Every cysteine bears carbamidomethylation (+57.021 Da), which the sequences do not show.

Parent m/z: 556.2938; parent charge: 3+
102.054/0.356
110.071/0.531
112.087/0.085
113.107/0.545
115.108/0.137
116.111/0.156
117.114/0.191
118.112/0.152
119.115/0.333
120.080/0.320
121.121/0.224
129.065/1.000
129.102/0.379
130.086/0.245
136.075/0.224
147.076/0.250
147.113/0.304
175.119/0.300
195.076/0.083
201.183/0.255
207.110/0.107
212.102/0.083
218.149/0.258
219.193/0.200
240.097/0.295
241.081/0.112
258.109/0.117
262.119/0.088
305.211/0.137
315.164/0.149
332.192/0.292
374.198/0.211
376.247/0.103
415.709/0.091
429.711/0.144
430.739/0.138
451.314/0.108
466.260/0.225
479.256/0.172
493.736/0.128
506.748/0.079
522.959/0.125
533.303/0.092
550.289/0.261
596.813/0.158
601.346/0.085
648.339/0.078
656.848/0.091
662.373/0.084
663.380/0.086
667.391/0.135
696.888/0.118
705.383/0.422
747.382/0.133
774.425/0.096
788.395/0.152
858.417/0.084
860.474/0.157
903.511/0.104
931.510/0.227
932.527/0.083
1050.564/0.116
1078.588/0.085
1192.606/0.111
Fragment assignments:
110.071,H immonium
705.383,y12^2
129.102,y1-18
102.054,a1
120.080,F immonium
147.113,y1
240.097,b2-18
332.192,y3
550.289,y5
218.149,y2
130.086,y1-17
479.256,y4
315.164,y3-17
429.711,b7-18^2
747.382,int. PHREVQ
493.736,b8-18^2
258.109,b2
241.081,b2-17
774.425,y7-17
656.848,y11^2
663.380,y6
112.087,R-17 immonium
858.417,b7-18
648.339,y11-17^2
Candidate: EQPHREVQLAFNAK
P(correct): 99%
Mods: none
Chemical formula: C73H115N23O22
Cleavages seen: 8 of 13
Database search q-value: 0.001
Neutral mass: 1665.860 Da
Stretches of unproven order: E1-Q2, H4-Q8

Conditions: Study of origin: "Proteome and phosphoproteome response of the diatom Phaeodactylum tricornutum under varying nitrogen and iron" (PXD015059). Sample details: organism: Phaeodactylum tricornutum; material: cells. Digestion enzyme: trypsin. MS used: LTQ Orbitrap Velos.